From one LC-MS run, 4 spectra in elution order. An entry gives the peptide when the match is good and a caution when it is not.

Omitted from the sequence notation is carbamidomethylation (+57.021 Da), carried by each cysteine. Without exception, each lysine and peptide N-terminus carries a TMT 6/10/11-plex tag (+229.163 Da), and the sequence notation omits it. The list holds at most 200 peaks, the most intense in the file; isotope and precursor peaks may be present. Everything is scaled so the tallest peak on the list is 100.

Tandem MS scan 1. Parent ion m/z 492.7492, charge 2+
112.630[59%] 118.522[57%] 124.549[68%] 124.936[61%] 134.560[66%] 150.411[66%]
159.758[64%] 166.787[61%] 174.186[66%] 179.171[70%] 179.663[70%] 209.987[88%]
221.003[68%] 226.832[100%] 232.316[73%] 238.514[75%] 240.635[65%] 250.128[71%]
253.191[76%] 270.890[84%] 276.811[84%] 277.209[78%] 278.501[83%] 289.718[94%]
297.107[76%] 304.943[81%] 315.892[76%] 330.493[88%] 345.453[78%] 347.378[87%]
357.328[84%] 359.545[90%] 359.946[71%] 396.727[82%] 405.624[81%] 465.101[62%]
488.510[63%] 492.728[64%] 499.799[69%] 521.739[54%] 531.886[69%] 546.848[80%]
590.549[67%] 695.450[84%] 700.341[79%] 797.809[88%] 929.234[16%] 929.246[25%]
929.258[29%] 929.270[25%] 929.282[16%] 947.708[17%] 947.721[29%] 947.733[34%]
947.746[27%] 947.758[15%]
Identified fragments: none
Possible sequences: no peptide assigned

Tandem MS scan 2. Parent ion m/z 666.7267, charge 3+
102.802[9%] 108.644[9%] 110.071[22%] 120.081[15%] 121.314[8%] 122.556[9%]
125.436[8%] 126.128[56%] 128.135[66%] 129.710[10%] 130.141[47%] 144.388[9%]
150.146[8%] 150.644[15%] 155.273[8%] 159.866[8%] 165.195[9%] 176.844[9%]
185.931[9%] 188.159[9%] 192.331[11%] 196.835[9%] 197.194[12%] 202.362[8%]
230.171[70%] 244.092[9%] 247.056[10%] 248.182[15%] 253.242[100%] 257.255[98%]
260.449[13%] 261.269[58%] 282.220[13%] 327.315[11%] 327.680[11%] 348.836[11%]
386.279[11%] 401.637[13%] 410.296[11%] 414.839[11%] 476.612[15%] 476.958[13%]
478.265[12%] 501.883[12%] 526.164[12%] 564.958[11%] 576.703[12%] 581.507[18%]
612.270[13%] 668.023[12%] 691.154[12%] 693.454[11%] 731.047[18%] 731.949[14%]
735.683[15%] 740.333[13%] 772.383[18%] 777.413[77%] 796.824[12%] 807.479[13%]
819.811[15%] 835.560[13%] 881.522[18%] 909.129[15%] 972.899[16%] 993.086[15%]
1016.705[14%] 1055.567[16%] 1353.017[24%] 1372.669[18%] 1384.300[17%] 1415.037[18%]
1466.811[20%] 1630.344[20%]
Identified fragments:
777.413,y5
807.479,b5
731.949,b10++
230.171,intact tag
126.128,tag reporter
128.135,tag reporter
130.141,tag reporter
Possible sequences:
1. ISIYTGKPGSCK (prob. 35%)

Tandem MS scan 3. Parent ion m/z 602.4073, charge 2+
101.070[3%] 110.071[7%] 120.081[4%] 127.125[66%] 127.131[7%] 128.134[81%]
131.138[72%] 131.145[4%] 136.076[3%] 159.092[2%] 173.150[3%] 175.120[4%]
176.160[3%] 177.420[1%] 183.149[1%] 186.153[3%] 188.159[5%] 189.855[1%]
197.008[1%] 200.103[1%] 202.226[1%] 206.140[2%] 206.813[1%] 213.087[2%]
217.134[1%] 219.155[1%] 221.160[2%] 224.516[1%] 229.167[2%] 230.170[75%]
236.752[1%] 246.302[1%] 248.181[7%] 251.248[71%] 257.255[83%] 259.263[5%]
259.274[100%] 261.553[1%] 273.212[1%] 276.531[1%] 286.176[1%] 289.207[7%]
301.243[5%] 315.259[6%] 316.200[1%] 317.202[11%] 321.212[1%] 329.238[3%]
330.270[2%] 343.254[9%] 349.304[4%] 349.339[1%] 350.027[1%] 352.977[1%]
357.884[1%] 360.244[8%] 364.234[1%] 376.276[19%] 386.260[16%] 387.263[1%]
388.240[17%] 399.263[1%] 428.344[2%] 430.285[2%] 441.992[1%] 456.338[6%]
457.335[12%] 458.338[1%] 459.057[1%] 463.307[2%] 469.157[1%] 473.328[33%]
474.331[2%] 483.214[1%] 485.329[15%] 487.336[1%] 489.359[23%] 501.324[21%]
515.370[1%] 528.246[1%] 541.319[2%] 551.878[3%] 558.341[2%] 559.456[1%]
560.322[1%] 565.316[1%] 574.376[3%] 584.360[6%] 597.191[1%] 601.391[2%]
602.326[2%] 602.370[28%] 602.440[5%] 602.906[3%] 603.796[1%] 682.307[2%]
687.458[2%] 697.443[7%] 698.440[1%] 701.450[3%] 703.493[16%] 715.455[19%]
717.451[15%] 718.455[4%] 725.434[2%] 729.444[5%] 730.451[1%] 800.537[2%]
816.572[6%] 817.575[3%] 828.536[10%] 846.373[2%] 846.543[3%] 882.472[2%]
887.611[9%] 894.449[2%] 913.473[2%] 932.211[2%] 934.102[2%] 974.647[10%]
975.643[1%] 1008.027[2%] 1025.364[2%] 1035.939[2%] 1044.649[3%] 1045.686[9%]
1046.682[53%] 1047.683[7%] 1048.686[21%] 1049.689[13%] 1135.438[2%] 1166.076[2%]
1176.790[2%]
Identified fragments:
376.276,y1
489.359,y2
703.493,y4
816.572,y5
887.611,y6
317.202,b1
388.240,b2
501.324,b3
715.455,b5
828.536,b6
584.360,b4-H2O
697.443,b5-H2O
289.207,a1
360.244,a2
473.328,a3
687.458,a5
286.176,int ALT
399.263,int ALTI
230.170,intact tag
127.125,tag reporter
127.131,tag reporter
128.134,tag reporter
131.138,tag reporter
131.145,tag reporter
474.331,a3 iso1
817.575,y5 iso1
Possible sequences:
1. SALTILK (prob. 25%)

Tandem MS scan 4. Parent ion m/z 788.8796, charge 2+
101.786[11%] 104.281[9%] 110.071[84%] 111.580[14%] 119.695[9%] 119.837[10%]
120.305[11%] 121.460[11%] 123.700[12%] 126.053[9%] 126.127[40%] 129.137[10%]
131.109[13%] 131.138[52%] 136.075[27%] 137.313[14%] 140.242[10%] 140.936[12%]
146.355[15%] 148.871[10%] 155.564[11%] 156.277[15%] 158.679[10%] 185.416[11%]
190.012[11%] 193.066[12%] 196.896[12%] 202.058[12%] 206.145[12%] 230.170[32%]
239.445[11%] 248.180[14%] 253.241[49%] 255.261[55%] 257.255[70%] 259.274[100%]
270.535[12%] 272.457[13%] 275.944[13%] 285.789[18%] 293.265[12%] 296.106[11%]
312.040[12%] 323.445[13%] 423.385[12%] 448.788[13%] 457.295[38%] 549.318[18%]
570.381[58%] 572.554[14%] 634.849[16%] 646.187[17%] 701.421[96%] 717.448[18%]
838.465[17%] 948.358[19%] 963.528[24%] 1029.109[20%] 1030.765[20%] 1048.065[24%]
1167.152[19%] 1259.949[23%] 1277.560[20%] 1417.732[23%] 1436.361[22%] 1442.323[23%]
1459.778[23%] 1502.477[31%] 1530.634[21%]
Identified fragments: none
Possible sequences: none found

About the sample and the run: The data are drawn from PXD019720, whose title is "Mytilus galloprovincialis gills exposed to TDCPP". Sample source (organism): Mytilus galloprovincialis. The sample: run type: fraction series; material: gills; mixed conditions: control, solvent control (acetone) and TDCPP 10 µg/L at 7 and 28 days; extract: high pH reversed-phase peptide fraction; fraction: fraction 8. Proteolytic enzyme: trypsin. Spectra were acquired on LTQ Orbitrap Elite.